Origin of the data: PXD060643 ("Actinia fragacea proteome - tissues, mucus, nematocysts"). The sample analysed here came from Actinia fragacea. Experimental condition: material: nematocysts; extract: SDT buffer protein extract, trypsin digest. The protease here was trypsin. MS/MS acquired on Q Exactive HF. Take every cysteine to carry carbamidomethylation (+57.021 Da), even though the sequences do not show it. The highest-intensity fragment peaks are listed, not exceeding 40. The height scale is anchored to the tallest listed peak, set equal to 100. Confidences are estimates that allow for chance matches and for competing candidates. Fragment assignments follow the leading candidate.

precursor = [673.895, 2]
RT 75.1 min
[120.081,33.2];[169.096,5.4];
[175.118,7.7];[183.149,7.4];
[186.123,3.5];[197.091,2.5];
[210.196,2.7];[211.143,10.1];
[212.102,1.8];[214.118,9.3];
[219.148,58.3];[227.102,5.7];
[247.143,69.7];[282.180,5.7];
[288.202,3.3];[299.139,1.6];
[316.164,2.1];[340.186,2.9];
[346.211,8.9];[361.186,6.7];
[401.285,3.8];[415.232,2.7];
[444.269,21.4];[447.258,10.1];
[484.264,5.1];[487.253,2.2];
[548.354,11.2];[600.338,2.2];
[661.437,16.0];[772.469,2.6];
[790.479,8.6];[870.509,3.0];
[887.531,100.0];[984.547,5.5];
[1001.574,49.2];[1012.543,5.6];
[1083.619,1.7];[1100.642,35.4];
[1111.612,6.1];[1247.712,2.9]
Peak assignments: immonium F = 120.081, y1 = 175.118, int. VN-CO = 186.123, int. NP = 212.102, int. VN = 214.118, a2 = 219.148, int. PE = 227.102, b2 = 247.143, y2 = 288.202, int. PEI = 340.186, b3 = 346.211, int. FVN = 361.186, y3 = 401.285, y7++ = 444.269, int. PEIF = 487.253, y4 = 548.354, int. PEIFI = 600.338, y5 = 661.437, y6-H2O = 772.469, y6 = 790.479, y7-NH3 = 870.509, y7 = 887.531, y8-NH3 = 984.547, y8 = 1001.574, y9-NH3 = 1083.619, y9 = 1100.642, y10 = 1247.712
Assignment: VFVNPEIFIIR, probability 99%
Molecular formula: C66H103N15O15; Bond coverage: 10 of 10; Source protein: procollagen-proline 4-dioxygenase (LOC116299395, A0A6P8IE07); Protein positions: 343-353